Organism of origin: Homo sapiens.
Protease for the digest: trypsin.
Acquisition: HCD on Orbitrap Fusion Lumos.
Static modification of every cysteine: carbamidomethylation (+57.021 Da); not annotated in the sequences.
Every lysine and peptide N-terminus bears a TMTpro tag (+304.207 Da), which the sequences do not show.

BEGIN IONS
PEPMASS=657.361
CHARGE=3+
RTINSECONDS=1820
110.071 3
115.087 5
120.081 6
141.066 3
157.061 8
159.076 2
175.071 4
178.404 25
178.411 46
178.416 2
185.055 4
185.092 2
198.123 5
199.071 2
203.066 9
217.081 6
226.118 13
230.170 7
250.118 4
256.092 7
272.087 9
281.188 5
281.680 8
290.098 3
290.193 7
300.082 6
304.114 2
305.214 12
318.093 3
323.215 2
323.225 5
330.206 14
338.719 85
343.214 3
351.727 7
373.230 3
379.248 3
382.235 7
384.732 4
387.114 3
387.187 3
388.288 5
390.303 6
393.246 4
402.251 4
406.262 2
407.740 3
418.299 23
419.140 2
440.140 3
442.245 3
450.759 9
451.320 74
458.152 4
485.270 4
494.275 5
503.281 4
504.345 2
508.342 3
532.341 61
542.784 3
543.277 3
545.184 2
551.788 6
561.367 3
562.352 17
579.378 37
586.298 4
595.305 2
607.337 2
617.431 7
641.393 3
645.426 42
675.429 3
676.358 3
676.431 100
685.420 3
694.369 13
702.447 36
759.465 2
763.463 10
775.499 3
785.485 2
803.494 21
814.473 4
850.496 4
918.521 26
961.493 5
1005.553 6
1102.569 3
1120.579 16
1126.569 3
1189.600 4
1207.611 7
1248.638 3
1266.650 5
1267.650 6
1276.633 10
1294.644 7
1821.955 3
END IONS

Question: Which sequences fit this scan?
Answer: LNLGTDSDSSPQK
Estimated probability: 99%

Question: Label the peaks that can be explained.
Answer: 141.066 int(GT-H2O) | 157.061 int(SS-H2O) | 159.076 int(GT) | 175.071 int(SS) | 185.055 int(DS-H2O) | 185.092 int(SP) | 198.123 int(PQ-CO) | 199.071 int(TD-H2O) | 203.066 int(DS) | 217.081 int(TD) | 226.118 int(PQ) | 272.087 int(SDS-H2O) | 281.680 y2-NH3 2+ | 290.098 int(SDS) | 290.193 y2 2+ | 300.082 int(DSD-H2O) | 304.114 int(TDS) | 305.214 cleaved tag | 318.093 int(DSD) | 330.206 y3-NH3 2+ | 338.719 y3 2+ | 373.230 y4-H2O 2+ | 382.235 y4 2+ | 387.187 int(LGTD) | 390.303 a1 | 418.299 b1 | 419.140 int(TDSD) | 451.320 y1 | 504.345 a2 | 532.341 b2 | 561.367 y2-H2O | 562.352 y2-NH3 | 579.378 y2 | 617.431 a3 | 645.426 b3 | 676.431 y3 | 685.420 b4-NH3 | 702.447 b4 | 763.463 y4 | 775.499 a5 | 785.485 b5-H2O | 803.494 b5 | 850.496 y5 | 918.521 b6 | 1005.553 b7 | 1102.569 b8-H2O | 1120.579 b8 | 1189.600 b9-H2O | 1207.611 b9 | 1266.650 a10 | 1267.650 a10 13C | 1276.633 b10-H2O | 1294.644 b10

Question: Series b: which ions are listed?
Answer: b1, b2, b3, b4, b5, b6, b7, b8, b9 and b10.